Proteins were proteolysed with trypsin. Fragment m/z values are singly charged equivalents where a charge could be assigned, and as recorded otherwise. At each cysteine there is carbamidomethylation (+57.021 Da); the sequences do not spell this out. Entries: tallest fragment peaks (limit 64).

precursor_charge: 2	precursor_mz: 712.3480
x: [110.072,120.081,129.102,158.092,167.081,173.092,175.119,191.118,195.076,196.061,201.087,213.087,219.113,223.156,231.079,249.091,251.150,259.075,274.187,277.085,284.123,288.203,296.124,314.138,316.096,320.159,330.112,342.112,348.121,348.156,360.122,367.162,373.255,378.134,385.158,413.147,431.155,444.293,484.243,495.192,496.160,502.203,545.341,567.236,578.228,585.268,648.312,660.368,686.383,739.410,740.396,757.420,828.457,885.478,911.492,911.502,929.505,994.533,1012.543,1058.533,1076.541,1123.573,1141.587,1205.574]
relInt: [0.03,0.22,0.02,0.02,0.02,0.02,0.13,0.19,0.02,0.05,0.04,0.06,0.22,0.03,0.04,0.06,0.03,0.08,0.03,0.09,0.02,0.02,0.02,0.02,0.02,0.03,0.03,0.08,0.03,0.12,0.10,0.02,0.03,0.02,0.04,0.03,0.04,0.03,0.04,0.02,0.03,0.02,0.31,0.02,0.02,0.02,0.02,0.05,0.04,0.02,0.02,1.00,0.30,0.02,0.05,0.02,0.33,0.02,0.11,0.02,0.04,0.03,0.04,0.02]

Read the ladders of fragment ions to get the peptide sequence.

The precursor m/z of 712.3480 at charge 2+ translates to a neutral mass of 1422.681 Da.

y series (read from the C-terminus; start 19.018, water plus a proton):
y1 175.119: +156.101 = R
y2 274.187: +99.068 = V
y3 373.255: +99.068 = V
y4 444.293: +71.038 = A
y5 545.341: +101.048 = T
y6 660.368: +115.027 = D
y7 757.420: +97.052 = P
y8 828.457: +71.037 = A
y9 929.505: +101.048 = T
y10 1076.541: +147.036 = M(+15.99)
y11 1205.574: +129.033 = E
Mass difference, last y ion to MH+: 218.11 = a gap that could be A + F

b series, N-terminal residue first, counted from a proton (1.007):
b2 219.113: +218.106 = a gap that could be A + F
b3 348.156: +129.043 = E
b4 495.192: +147.036 = M(+15.99)

From these steps alone: <218.106>EM[Oxidation]TAPDTAVVR.

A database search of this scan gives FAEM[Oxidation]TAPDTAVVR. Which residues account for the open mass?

FA weighs 218.106, for the gap of 218.106.
Total: 1422.681 Da calculated, 1422.681 Da from the precursor.

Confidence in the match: 99%
Ions assigned: 120.081 (immonium F), 158.092 (y1-NH3), 173.092 (TA internal), 175.119 (y1), 191.118 (a2), 201.087 (AE internal), 213.087 (PD internal), 219.113 (b2), 231.079 (M[Oxidation]T-H2O internal), 249.091 (M[Oxidation]T internal), 259.075 (EM[Oxidation]-H2O internal), 274.187 (y2), 277.085 (EM[Oxidation] internal), 284.123 (APD internal), 320.159 (a3), 330.112 (AEM[Oxidation]-H2O internal), 348.121 (AEM[Oxidation] internal), 348.156 (b3), 360.122 (EM[Oxidation]T-H2O internal), 373.255 (y3), 378.134 (EM[Oxidation]T internal), 444.293 (y4), 484.243 (PDTAV internal), 495.192 (b4), 545.341 (y5), 578.228 (b5-H2O), 660.368 (y6), 739.410 (y7-H2O), 740.396 (y7-NH3), 757.420 (y7), 828.457 (y8), 911.492 (y9-H2O), 929.505 (y9), 1012.543 (y10-CH4SO), 1058.533 (y10-H2O), 1076.541 (y10), 1141.587 (y11-CH4SO), 1205.574 (y11)